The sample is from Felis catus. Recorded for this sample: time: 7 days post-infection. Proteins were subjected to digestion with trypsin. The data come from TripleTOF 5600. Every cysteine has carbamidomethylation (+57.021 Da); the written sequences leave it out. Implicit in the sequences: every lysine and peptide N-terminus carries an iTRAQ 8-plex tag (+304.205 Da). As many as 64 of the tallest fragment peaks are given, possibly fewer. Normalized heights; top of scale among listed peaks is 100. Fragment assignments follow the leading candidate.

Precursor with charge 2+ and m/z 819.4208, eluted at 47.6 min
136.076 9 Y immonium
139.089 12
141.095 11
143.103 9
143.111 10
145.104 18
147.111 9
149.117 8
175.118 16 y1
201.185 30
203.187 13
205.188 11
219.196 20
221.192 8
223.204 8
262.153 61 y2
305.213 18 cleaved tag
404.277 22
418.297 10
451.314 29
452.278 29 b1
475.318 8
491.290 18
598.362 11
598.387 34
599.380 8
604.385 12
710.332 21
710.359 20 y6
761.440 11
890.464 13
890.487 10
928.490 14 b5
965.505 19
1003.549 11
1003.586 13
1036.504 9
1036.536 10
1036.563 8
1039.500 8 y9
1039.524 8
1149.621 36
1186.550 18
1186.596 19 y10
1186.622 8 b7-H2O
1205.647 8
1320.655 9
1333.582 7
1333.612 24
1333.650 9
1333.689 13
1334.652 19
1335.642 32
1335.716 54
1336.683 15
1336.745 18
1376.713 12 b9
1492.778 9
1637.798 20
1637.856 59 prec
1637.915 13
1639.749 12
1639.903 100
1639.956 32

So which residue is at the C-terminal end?
It is arginine (R).

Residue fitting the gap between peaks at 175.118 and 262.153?
The difference is 87.035, which corresponds to serine (S), residue mass 87.032.

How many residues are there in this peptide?
11 residues long.

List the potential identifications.
- FFTIDLYGDSR - 0.99

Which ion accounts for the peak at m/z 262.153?
m/z 262.153 is identified as y2, representing the last 2 residues (SR), charge 1+.

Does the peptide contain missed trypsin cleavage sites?
There are none.

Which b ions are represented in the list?
b1, b5 and b9.